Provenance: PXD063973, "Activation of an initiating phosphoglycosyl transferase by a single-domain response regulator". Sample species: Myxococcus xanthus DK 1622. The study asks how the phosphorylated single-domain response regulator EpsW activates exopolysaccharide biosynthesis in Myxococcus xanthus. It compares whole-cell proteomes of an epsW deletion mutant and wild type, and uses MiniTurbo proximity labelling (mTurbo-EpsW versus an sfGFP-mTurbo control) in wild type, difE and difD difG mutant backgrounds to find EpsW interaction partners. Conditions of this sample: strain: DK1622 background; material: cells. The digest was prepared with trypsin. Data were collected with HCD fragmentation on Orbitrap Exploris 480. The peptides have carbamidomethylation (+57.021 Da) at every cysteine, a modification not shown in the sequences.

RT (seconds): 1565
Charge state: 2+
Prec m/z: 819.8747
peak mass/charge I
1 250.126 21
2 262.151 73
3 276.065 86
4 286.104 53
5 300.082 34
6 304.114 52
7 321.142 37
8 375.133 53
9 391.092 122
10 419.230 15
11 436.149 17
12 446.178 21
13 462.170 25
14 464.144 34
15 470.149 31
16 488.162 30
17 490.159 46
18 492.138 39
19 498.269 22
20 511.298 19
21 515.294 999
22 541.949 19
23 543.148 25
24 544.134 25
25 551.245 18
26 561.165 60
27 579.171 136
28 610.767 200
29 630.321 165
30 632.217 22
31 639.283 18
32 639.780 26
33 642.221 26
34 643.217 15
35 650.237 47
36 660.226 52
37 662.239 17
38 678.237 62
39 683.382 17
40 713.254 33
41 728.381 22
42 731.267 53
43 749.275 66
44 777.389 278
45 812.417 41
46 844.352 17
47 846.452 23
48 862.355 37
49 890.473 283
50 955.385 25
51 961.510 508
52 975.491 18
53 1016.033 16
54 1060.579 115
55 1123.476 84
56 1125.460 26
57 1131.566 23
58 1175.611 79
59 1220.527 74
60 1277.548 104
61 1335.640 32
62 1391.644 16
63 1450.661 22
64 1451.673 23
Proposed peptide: STDCDVALFDPGVSR (99%)
Mods: only the fixed ones; Molecular formula: C68H107N19O26S; Bond coverage: 10 of 14; Source protein: FHA domain protein (MXAN_1361, Q1DCK5); Location: 29-43; Order not shown by the fragments: S1-T2, P11-V13, S14-R15
Assigned peaks: [(262.15, "y2"), (515.29, "y5"), (630.32, "y6"), (777.39, "y7"), (890.47, "y8"), (961.51, "y9"), (1060.58, "y10"), (1175.61, "y11"), (1335.64, "y12"), (1450.66, "y13"), (304.11, "b3"), (464.14, "b4"), (579.17, "b5"), (678.24, "b6"), (749.28, "b7"), (862.36, "b8"), (498.27, "y5-NH3"), (286.10, "b3-H2O"), (561.17, "b5-H2O"), (660.23, "b6-H2O"), (731.27, "b7-H2O"), (844.35, "b8-H2O"), (436.15, "a4"), (276.07, "int(DC)"), (375.13, "int(CDV)"), (391.09, "int(DCD)"), (490.16, "int(DCDV)"), (492.14, "int(TDCD)"), (1451.67, "y13 isotope")]
Likely interfering peptide: RGQGPETTIVHHAAPAPVAASVGVEYTAPAAPR, 4+, precursor 820.44. Ions: y5 511.30, y7 683.38, y8 846.45, y9 975.49